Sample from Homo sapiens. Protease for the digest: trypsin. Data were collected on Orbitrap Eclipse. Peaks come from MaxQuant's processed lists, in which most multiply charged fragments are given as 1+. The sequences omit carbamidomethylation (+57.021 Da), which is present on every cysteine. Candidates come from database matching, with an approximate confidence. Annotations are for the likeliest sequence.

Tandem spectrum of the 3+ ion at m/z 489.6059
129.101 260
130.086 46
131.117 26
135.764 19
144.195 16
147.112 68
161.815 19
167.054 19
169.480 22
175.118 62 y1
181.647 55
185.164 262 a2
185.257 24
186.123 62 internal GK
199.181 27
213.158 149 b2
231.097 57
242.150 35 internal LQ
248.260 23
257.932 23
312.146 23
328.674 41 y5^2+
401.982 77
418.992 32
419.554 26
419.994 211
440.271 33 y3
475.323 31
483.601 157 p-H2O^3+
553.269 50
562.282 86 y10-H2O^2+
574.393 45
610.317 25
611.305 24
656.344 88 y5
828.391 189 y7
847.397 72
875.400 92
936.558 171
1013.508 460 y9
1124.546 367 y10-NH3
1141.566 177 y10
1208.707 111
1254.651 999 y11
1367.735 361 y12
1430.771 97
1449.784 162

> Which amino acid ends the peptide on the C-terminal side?
Arginine [R].

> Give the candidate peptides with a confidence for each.
VLLQGKGDSEHKR (near certain, 99%)

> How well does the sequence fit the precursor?
The calculated m/z comes out at 489.6073, for an error of -2.9 ppm.

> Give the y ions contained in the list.
y1, y3, y5, y7, y9, y10, y11 and y12.